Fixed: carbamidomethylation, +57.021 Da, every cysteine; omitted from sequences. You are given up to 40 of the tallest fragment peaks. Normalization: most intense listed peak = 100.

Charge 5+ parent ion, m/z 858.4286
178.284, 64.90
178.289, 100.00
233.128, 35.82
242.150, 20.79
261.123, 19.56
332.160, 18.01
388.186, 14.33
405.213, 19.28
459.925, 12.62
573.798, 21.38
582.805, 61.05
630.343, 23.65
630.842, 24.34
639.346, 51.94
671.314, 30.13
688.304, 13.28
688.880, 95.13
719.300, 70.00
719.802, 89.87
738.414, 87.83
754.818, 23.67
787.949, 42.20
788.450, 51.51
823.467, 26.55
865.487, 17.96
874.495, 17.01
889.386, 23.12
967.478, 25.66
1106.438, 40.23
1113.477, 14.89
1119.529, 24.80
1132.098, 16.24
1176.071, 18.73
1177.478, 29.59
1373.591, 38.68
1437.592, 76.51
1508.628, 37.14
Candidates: {"KLEEHGALANTIVVVATASESAALQYLAPYAGCAM[Oxidation]GEYFR": 0.90}
Modified residues: oxidation on M35
Molecular formula: C190H295N49O60S2
Matched intensity: 78%
Backbone bonds with an ion: 13 of 39
Source protein: ATP synthase subunit alpha (atpA, P0ABB2)
Protein positions: 211-250
Order taken from the database: K1-T11, T17-A23, L24-L27, P29-Y30, G32-C33, A34-M35, G36-R40
Identified fragments:
178.284, 64.90 <?>
178.289, 100.00 <?>
233.128, 35.82 <int. PY-CO>
242.150, 20.79 <int. LQ>
261.123, 19.56 <int. PY>
332.160, 18.01 <int. APY>
388.186, 14.33 <?>
405.213, 19.28 <int. LQY>
459.925, 12.62 <?>
573.798, 21.38 <b11-H2O^2+>
582.805, 61.05 <b11^2+>
630.343, 23.65 <b12-H2O^2+>
630.842, 24.34 <b12-H2O^2+ M+1>
639.346, 51.94 <b12^2+>
671.314, 30.13 <y5>
688.304, 13.28 <?>
688.880, 95.13 <b13^2+>
719.300, 70.00 <y12^2+>
719.802, 89.87 <y12^2+ M+1>
738.414, 87.83 <b14^2+>
754.818, 23.67 <y13^2+>
787.949, 42.20 <b15^2+>
788.450, 51.51 <b15^2+ M+1>
823.467, 26.55 <b16^2+>
865.487, 17.96 <?>
874.495, 17.01 <?>
889.386, 23.12 <y7>
967.478, 25.66 <?>
1106.438, 40.23 <y9>
1113.477, 14.89 <y10-CH4SO>
1119.529, 24.80 <?>
1132.098, 16.24 <b23^2+>
1176.071, 18.73 <?>
1177.478, 29.59 <y10>
1373.591, 38.68 <y12-CH4SO>
1437.592, 76.51 <y12>
1508.628, 37.14 <y13>

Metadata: The biological material was derived from Escherichia coli. Anti-FLAG pulldown with TEV elution; sulfo-SDA crosslinking (50-1000 µM) with UV stimulation at 365 nm; LysC/trypsin digestion; Superdex peptide SEC fractionation; nanoLC on 50 cm EASY-Spray C18; Orbitrap Fusion Lumos DDA with HCD; xiSEARCH. Recorded for this sample: run type: fraction series; strain: K12; material: affinity pull-down eluate from cell lysate; genotype: SPA-tagged yacL; treatment: anti-FLAG pull-down, bait YacL; extract: sulfo-SDA crosslinked tryptic peptides, peptide size exclusion fraction; fraction: SEC fraction 05. Digest: trypsin. MS/MS acquired on Orbitrap Fusion Lumos.